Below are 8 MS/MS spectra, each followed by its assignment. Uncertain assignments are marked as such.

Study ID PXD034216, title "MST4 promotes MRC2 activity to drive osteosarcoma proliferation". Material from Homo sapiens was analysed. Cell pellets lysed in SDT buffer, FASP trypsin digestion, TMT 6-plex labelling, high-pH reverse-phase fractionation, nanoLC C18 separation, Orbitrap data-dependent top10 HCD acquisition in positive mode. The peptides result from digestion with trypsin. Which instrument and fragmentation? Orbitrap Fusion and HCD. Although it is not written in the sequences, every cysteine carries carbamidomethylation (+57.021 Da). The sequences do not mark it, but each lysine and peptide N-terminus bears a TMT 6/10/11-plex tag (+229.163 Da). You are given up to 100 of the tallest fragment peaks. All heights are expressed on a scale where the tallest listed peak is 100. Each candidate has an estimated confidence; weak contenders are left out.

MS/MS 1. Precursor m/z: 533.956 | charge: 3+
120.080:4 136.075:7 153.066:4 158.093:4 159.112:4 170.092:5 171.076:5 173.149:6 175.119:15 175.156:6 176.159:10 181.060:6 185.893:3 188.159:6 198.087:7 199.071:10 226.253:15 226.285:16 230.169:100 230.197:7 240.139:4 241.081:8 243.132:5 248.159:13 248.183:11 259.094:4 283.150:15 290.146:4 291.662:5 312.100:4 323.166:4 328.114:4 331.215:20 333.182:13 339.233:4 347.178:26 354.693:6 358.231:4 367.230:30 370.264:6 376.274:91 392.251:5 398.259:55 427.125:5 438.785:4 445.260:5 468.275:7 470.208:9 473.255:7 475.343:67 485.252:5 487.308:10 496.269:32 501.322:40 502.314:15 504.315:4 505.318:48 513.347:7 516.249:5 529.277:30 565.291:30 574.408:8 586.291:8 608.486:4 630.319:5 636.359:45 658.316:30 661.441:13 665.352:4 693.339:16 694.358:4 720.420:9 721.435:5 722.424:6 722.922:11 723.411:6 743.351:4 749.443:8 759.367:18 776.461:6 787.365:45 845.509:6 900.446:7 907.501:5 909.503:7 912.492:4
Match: HES[Dehydrated]QMDSVVK
Reliability: probable
From protein: Receptor expression-enhancing protein 5 (REEP5, Q00765); Residues: 148-157; Neutral mass: 1598.846 Da; Stretches of unproven order: none
Assignments:
- 230.169: cleaved tag
- 376.274: y1
- 475.343: y2
- 496.269: b2
- 367.230: b1
- 565.291: b3
- 347.178: b4(2+)
- 693.339: b4
- 283.150: b3(2+)
- 661.441: y4
- 470.208: b6(2+)
- 574.408: y3
- 468.275: a2
- 776.461: y5
- 907.501: y6
- 339.233: a1
- 665.352: a4

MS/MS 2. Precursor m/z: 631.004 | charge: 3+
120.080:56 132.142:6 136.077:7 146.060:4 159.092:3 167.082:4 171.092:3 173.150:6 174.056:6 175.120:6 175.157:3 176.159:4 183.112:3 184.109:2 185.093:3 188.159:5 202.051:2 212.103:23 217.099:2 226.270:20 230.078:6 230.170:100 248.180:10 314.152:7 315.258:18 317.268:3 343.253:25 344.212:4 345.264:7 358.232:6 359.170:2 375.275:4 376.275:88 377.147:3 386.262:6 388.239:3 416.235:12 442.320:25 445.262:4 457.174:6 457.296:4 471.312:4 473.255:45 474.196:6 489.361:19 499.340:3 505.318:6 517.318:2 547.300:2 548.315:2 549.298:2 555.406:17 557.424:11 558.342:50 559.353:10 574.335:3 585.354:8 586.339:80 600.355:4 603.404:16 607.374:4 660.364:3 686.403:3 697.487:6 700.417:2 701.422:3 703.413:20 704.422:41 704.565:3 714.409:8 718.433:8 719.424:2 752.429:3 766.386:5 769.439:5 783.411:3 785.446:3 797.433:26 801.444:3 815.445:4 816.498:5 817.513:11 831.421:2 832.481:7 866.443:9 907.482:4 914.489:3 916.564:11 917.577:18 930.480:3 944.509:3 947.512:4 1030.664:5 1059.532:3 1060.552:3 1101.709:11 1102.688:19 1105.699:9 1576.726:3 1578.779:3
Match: GEGLPNFDNN[Deamidated]NIK
Reliability: probable
From protein: DnaJ homolog subfamily B member 11 (DNAJB11, Q9UBS4); Residues: 303-315; Neutral mass: 1889.990 Da; Stretches of unproven order: G1-E2, P5-N6
Assignments:
- 230.170: cleaved tag
- 376.275: y1
- 586.339: b4
- 120.080: imm(F)
- 558.342: a4
- 473.255: b3
- 797.433: b6
- 489.361: y2
- 603.404: y3
- 416.235: b2
- 718.433: y4
- 832.481: y5
- 474.196: int PNFD
- 769.439: a6
- 947.512: y6
- 815.445: y5-17
- 445.262: a3
- 1059.532: b8
- 377.147: int NFD
- 930.480: y6-17
- 388.239: a2
- 944.509: b7
- 359.170: int PNF
- 700.417: y4-18

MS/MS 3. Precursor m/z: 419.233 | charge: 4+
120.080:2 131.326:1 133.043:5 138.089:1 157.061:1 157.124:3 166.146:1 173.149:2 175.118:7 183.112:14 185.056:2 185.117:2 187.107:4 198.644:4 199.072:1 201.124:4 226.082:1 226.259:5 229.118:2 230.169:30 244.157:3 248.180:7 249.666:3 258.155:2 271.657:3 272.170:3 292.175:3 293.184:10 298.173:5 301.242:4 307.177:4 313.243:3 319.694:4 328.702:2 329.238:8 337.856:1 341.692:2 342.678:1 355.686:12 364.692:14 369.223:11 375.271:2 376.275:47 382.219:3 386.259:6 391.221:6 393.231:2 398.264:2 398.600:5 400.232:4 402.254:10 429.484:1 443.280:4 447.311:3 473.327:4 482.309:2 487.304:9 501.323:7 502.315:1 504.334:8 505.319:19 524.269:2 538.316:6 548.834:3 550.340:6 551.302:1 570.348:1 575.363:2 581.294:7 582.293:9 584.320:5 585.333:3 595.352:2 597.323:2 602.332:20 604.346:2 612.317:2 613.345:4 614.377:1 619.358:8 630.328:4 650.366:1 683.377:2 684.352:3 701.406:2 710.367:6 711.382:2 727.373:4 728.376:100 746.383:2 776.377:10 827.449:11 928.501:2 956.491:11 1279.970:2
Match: VGGT[Dehydrated]SDVEVNEK
Reliability: uncertain
Alternative assignments: VGGTS[Dehydrated]DVEVNEK (outside chance)
Same sequence; the site is what is uncertain.
From protein: 60 kDa heat shock protein, mitochondrial (HSPD1, P10809); Residues: 406-417; Neutral mass: 1672.903 Da
Assignments (best match):
- 728.376: b6
- 376.275: y1
- 230.169: cleaved tag
- 602.332: y3-17
- 505.319: y2
- 827.449: b7
- 956.491: b8
- 487.304: y2-18
- 619.358: y3
- 329.238: b1
- 386.259: b2
- 710.367: b6-18
- 613.345: b5
- 201.124: int VE-28
- 443.280: b3
- 301.242: a1
- 244.157: y2-18(2+)
- 701.406: y4-17
- 229.118: int VE

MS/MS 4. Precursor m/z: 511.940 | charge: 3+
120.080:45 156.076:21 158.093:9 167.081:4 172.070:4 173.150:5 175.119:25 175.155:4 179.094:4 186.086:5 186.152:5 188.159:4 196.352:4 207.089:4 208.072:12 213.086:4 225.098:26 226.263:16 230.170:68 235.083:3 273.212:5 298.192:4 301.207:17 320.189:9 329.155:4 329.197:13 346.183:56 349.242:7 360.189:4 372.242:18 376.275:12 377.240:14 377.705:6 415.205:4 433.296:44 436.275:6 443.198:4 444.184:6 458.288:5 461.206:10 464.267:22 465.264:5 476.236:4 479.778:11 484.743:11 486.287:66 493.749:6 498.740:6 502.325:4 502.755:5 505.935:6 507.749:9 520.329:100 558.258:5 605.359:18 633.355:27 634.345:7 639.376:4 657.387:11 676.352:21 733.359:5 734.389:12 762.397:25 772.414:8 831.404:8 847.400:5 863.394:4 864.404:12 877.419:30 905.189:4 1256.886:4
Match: AANFEN[Deamidated]HSGK
Reliability: secure
From protein: Vinculin (VCL, P18206); Residues: 630-639; Neutral mass: 1532.798 Da; Stretches of unproven order: none
Assignments:
- 520.329: y3
- 230.170: cleaved tag
- 486.287: b3
- 120.080: imm(F)
- 433.296: y2
- 877.419: b6
- 633.355: b4
- 225.098: int HS
- 762.397: b5
- 372.242: b2
- 605.359: a4
- 301.207: b1
- 329.197: y4(2+)
- 376.275: y1
- 657.387: y4
- 320.189: y4-18(2+)
- 507.749: b7(2+)
- 158.093: int AN-28
- 772.414: y5
- 377.705: y5-18(2+)
- 505.935: p-18(3+)
- 498.740: b7-18(2+)
- 273.212: a1
- 458.288: a3
- 186.086: int AN
- 639.376: y4-18
- 207.089: int HS-18

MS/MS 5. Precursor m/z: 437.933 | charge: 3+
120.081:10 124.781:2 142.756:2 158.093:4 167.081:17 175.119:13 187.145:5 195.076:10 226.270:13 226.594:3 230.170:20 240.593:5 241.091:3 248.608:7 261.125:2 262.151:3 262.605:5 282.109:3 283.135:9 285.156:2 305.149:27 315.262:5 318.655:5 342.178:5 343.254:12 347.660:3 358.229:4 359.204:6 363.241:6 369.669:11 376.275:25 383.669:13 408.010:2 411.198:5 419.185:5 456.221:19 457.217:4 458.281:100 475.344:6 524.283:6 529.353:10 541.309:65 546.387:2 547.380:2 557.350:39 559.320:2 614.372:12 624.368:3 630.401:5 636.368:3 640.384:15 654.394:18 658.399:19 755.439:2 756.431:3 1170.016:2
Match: LDVTILS[Dehydrated]PSR
Reliability: probable
From protein: Filamin-B (FLNB, O75369); Residues: 977-986; Neutral mass: 1310.777 Da; Stretches of unproven order: L6-S7
Assignments:
- 458.281: b2
- 541.309: y5
- 557.350: b3
- 230.170: cleaved tag
- 658.399: b4
- 654.394: y6
- 167.081: int S[Dehydrated]P
- 640.384: b4-18
- 175.119: y1
- 343.254: b1
- 529.353: a3
- 524.283: y5-17
- 359.204: y3
- 315.262: a1
- 630.401: a4
- 411.198: y4-17
- 342.178: y3-17
- 158.093: y1-17
- 262.151: y2
- 755.439: y7

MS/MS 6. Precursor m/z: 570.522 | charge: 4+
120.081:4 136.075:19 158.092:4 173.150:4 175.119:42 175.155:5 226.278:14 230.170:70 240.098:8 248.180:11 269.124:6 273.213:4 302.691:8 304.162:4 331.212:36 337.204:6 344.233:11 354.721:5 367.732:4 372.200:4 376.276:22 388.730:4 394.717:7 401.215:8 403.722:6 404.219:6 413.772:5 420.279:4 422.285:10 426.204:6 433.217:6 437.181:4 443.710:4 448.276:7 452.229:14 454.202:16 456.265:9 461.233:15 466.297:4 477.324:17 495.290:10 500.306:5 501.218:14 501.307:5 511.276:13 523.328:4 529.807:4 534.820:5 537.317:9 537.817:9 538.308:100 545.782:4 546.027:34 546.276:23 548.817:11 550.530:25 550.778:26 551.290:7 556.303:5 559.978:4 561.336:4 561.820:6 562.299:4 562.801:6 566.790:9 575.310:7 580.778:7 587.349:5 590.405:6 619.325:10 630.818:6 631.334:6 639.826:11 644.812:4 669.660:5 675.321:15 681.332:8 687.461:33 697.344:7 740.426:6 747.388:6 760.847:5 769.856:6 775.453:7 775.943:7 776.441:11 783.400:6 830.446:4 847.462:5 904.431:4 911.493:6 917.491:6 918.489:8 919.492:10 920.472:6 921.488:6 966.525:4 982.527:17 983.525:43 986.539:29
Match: FARS[Phospho]DDEQSSADKER
Reliability: secure
From protein: Aryl hydrocarbon receptor nuclear translocator (ARNT, P27540); Residues: 74-88; Neutral mass: 2278.059 Da; Stretches of unproven order: F1-A2, S4-D5, S9-A11
Assignments:
- 230.170: cleaved tag
- 175.119: y1
- 331.212: y3(2+)
- 546.027: p-98(4+)
- 546.276: p-98(4+) iso1
- 501.218: b6(2+)
- 452.229: b6-98(2+)
- 511.276: y7(2+)
- 639.826: y9(2+)
- 776.441: y4
- 566.790: y8-17(2+)
- 302.691: b3(2+)
- 448.276: b2
- 394.717: b5-98(2+)
- 697.344: y10(2+)
- 575.310: y8(2+)
- 580.778: b8-98(2+)
- 630.818: y9-18(2+)
- 337.204: b4-98(2+)
- 917.491: y6-17
- 587.349: b3-17
- 760.847: b12-98(2+)
- 420.279: a2
- 388.730: y4(2+)
- 830.446: y5-17
- 443.710: b5(2+)
- 158.092: y1-17
- 120.081: imm(F)
- 304.162: y2

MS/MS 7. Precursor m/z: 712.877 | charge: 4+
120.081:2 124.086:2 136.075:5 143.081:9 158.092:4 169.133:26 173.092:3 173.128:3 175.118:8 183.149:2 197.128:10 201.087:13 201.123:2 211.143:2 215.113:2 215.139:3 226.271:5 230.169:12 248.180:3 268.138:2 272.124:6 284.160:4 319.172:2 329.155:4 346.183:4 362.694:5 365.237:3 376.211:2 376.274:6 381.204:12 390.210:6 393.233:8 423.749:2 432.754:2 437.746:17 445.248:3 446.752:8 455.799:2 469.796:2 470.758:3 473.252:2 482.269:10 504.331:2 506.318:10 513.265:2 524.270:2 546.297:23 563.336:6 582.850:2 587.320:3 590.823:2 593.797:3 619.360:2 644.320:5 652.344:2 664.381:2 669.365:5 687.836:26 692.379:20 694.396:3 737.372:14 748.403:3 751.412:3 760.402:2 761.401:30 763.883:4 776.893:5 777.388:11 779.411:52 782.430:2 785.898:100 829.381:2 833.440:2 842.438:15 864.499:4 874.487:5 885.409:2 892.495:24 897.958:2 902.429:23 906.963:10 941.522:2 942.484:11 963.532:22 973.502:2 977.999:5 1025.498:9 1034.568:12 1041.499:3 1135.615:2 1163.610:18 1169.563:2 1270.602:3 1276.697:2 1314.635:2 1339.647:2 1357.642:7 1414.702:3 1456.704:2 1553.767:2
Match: YIGESLAAELPVSTQRPGSDTVGGGR at M+2
Reliability: secure
From protein: Germinal-center associated nuclear protein (MCM3AP, O60318); Residues: 989-1014; Neutral mass: 2847.479 Da (M+2 peak); Stretches of unproven order: Q15-R16, P17-D20
Assignments:
- 785.898: y16(2+)
- 779.411: b5
- 761.401: b5-18
- 169.133: int PV-28
- 687.836: y14(2+)
- 892.495: b6
- 902.429: y10
- 546.297: y6
- 963.532: b7
- 692.379: b4
- 1163.610: b9
- 842.438: y17(2+)
- 737.372: y15(2+)
- 201.087: int AE
- 1034.568: b8
- 230.169: cleaved tag
- 942.484: y19(2+)
- 777.388: y16-17(2+)
- 197.128: int PV
- 506.318: b2
- 906.963: y18(2+)
- 143.081: int AA
- 393.233: b1
- 175.118: y1
- 1357.642: y14-17
- 563.336: b3
- 272.124: int AAE
- 776.893: y16-18(2+)
- 977.999: y20(2+)
- 669.365: int PVSTQR
- 874.487: b6-18
- 136.075: imm(Y)
- 644.320: y13(2+)
- 158.092: y1-17
- 864.499: a6
- 329.155: y4-17
- 284.160: int PVS
- 346.183: y4
- 751.412: a5
- 593.797: y12(2+)
- 1041.499: y11-17
- 173.128: int SL-28
- 1270.602: y13-17
- 365.237: a1
- 173.092: int AE-28
- 445.248: y5
- 885.409: y10-17
- 1135.615: a9
- 664.381: a4
- 524.270: y16(3+)
- 1276.697: b10
- 1456.704: y15-17
- 183.149: int LP-28
- 1169.563: y12-17
- 513.265: int PVSTQ
- 833.440: y17-18(2+)
- 897.958: y18-18(2+)
- 1553.767: y16-17
- 201.123: int SL
- 215.113: y2-17
- 211.143: int LP

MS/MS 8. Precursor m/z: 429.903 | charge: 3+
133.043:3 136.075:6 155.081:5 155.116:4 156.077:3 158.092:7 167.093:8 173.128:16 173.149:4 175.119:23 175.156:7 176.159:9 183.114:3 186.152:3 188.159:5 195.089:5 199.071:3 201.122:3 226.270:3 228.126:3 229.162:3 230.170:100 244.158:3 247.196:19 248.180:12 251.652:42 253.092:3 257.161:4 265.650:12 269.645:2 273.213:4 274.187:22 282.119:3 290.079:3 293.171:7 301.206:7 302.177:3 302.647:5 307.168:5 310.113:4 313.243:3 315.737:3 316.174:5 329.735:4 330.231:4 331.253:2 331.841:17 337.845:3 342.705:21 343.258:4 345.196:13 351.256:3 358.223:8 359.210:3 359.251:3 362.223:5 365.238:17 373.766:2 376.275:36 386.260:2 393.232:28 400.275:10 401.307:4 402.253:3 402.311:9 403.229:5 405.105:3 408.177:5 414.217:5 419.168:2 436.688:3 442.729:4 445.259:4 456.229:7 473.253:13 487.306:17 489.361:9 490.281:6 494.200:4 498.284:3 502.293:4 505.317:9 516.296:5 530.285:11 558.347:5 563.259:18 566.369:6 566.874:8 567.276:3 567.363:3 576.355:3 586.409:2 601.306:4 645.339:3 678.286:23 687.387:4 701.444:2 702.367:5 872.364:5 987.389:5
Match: no reliable match
Neutral mass: 1286.687 Da